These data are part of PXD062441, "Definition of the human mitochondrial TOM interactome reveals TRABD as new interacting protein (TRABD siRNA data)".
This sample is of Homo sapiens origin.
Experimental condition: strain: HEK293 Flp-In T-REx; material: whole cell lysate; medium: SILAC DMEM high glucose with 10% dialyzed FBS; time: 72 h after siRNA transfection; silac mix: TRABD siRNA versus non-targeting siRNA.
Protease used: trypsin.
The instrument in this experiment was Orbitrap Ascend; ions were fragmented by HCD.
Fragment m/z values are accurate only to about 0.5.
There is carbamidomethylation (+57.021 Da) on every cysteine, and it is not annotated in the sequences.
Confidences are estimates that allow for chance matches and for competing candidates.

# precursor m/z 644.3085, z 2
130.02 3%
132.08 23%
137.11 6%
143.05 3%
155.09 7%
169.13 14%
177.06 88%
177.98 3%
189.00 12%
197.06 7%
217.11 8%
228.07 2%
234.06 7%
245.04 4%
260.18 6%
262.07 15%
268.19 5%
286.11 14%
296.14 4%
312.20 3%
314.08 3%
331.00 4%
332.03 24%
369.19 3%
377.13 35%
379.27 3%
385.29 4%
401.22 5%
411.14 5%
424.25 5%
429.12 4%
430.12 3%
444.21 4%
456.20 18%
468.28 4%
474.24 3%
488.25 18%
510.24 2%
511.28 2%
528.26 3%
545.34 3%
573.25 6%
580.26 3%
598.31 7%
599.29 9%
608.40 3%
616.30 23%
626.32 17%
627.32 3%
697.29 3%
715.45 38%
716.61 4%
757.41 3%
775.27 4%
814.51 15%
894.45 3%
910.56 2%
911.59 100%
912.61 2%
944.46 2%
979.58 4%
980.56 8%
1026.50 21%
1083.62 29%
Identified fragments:
* 137.11 = y1-H2O
* 155.09 = y1
* 234.06 = a2
* 245.04 = b2-NH3
* 262.07 = b2
* 377.13 = b3
* 456.20 = b4-H2O
* 474.24 = b4
* 488.25 = y4
* 573.25 = b5
* 598.31 = y5-H2O
* 599.29 = y5-NH3
* 616.30 = y5
* 697.29 = y6-H2O
* 715.45 = y6
* 716.61 = y6 13C
* 814.51 = y7
* 894.45 = y8-NH3
* 911.59 = y8
* 912.61 = y8 13C
* 1026.50 = y9
What it could be: {"FNDPVVQADM(ox)K(+8)": "99%"}
Molecular formula: C49[13C]6H86N12[15N]2O19S | Calculated mass: 1286.6056 Da | Precursor mass error: -2.5 ppm | Share of listed intensity explained: 49% | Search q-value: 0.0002 | Precursor neutral mass: 1286.602 Da | Stretches of unproven order: F1-N2, A8-M10